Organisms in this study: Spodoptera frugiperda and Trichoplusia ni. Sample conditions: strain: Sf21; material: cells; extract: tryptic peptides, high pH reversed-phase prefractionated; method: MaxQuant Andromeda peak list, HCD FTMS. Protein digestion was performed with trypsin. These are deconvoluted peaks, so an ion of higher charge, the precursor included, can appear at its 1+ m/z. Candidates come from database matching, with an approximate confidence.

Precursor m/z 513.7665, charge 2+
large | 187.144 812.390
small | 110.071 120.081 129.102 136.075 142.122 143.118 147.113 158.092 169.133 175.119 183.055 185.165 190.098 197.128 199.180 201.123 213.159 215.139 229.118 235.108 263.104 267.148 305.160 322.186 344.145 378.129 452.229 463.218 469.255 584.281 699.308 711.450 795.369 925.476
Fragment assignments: 175.119 -> y1 +R | 322.186 -> y2 +F | 469.255 -> y3 +F | 584.281 -> y4 +D | 699.308 -> y5 +D | 812.390 -> y6 +L | 925.476 -> y7 +I | 215.139 -> b2 +TI | 158.092 -> y1-NH3 | 305.160 -> y2-NH3 | 452.229 -> y3-NH3 | 795.369 -> y6-NH3 | 197.128 -> b2-H2O | 187.144 -> a2 | 201.123 -> internal LD-CO | 229.118 -> internal LD | 235.108 -> internal DF-CO | 263.104 -> internal DF | 344.145 -> internal LDD | 378.129 -> internal DDF | 120.081 -> immonium F
Proposed sequence: TILDDFFR (99%)
Theoretical neutral mass: 1025.5182 Da | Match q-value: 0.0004 | Neutral mass: 1025.518 Da | Order not shown by the fragments: none